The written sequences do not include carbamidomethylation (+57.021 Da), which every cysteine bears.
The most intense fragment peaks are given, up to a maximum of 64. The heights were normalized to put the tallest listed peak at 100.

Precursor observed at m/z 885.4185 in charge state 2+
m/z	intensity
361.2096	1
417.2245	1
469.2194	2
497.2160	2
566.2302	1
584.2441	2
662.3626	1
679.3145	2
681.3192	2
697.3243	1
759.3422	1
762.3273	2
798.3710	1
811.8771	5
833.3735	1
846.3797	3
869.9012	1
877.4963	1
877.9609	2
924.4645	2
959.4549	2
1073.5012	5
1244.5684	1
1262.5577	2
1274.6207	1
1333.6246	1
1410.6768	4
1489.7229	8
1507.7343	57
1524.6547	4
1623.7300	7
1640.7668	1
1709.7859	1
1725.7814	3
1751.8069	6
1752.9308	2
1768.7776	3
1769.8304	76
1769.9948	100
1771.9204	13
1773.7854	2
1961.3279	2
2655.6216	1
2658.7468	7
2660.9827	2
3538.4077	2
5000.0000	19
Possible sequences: {"FDPHSINLSCHTDVK": 0.99}
PTMs: only the fixed ones; Molecular formula: C76H116N22O25S; Matched intensity: 51%; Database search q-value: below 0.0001; Stretches of unproven order: C10-T12
Peak identities: 361.2096 [y3], 759.3422 [y6], 846.3797 [y7], 959.4549 [y8], 1073.5012 [y9], 1410.6768 [y12], 1507.7343 [y13], 811.8771 [y14++], 497.2160 [b4], 584.2441 [b5], 697.3243 [b6], 924.4645 [b8], 1524.6547 [b13], 1623.7300 [b14], 1489.7229 [y13-H2O], 566.2302 [b5-H2O], 679.3145 [b6-H2O], 469.2194 [a4], 1769.8304 [prec], 662.3626 [int(PHSINL)]

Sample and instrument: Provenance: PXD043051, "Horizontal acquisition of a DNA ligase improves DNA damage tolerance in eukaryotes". Sample origin: Adineta vaga. Sample details: material: whole animal soluble protein extract. Proteolysis: trypsin. Source instrument: timsTOF Pro.